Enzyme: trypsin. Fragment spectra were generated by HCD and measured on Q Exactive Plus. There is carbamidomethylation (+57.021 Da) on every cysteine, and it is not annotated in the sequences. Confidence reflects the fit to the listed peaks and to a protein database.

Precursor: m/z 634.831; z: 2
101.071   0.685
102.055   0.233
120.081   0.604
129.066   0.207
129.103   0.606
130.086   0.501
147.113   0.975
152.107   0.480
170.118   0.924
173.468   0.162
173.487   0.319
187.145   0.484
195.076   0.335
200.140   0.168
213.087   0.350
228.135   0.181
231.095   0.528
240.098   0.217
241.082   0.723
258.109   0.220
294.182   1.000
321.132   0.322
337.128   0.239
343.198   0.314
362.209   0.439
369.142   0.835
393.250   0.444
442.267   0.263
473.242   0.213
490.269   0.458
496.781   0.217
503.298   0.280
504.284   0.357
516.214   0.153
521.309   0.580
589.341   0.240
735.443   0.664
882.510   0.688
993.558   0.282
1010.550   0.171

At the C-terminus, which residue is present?
It is lysine (K).

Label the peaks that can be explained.
y1 +K = 147.11, y2 +F = 294.18, y3 +V = 393.25, y4 +Q = 521.31, y5 +K(+86.04) = 735.44, y6 +F = 882.51, y1-H2O = 129.10, y1-NH3 = 130.09, y4-H2O = 503.30, y4-NH3 = 504.28, b2-H2O = 241.08, b3-H2O = 369.14, b4-H2O = 516.21, a1 = 102.06, a2 = 231.10, internal-QV-CO = 200.14, internal-QV = 228.14, internal-EQ-H2O = 240.10, internal-EQ = 258.11, internal-K(+86.04)Q = 343.20, internal-FK(+86.04) = 362.21, internal-K(+86.04)QV = 442.27, internal-QFK(+86.04) = 490.27, imm. Q = 101.07, imm. F = 120.08

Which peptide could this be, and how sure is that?
EEQFK(+86.04)QVFK
Estimated probability: 0.90
Other contenders: none in contention

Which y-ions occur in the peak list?
y1, y2, y3, y4, y5 and y6.